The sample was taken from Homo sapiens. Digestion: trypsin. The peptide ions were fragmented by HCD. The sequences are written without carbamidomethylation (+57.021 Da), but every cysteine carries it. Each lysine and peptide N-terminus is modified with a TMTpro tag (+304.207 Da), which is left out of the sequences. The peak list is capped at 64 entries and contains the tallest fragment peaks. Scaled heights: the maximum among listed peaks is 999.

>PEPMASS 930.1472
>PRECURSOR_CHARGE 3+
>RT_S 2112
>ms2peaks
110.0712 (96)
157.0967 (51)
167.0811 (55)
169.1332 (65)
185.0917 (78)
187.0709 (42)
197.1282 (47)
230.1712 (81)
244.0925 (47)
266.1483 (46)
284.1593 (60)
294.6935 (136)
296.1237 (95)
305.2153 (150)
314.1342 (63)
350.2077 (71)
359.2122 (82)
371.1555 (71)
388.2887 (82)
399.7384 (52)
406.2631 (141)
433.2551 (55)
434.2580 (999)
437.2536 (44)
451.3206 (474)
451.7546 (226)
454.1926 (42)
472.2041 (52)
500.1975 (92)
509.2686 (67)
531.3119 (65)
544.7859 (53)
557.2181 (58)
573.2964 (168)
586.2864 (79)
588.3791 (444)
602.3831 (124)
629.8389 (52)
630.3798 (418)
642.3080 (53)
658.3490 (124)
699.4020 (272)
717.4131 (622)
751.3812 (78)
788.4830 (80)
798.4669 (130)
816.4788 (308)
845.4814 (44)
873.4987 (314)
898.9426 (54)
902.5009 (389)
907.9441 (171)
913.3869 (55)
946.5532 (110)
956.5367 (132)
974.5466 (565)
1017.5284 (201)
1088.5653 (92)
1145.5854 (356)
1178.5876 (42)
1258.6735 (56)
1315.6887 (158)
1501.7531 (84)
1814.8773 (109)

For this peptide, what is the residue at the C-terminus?
Lysine, written K.

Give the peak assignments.
451.3206 → y1 +K
588.3791 → y2 +H
294.6935 → y2 2+
359.2122 → y3 2+ +E
845.4814 → y4 +Q
902.5009 → y5 +G
451.7546 → y5 2+
1017.5284 → y6 +D
509.2686 → y6 2+
1088.5653 → y7 +A
544.7859 → y7 2+
1145.5854 → y8 +G
573.2964 → y8 2+
1258.6735 → y9 +L
629.8389 → y9 2+
1315.6887 → y10 +G
658.3490 → y10 2+
1501.7531 → y12 +GE
751.3812 → y12 2+
1814.8773 → y15 +PSE
907.9441 → y15 2+
434.2580 → b1 +E
531.3119 → b2 +P
630.3798 → b3 +V
717.4131 → b4 +S
816.4788 → b5 +V
873.4987 → b6 +G
974.5466 → b7 +T
350.2077 → y3-H2O 2+
898.9426 → y15-H2O 2+
699.4020 → b4-H2O
798.4669 → b5-H2O
956.5367 → b7-H2O
406.2631 → a1
602.3831 → a3
788.4830 → a5
946.5532 → a7
157.0967 → int(VG)
167.0811 → int(PS-H2O)
169.1332 → int(PV-CO)
185.0917 → int(PS)
187.0709 → int(EG)
197.1282 → int(PV)
244.0925 → int(GEG)
266.1483 → int(PVS-H2O)
284.1593 → int(PVS)
296.1237 → int(PSE-H2O)
314.1342 → int(PSE)
371.1555 → int(PSEG)
500.1975 → int(PSEGE)
557.2181 → int(PSEGEG)
110.0712 → immonium H
305.2153 → cleaved tag

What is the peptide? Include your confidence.
1. EPVSVGTPSEGEGLGADGQEHK [99%]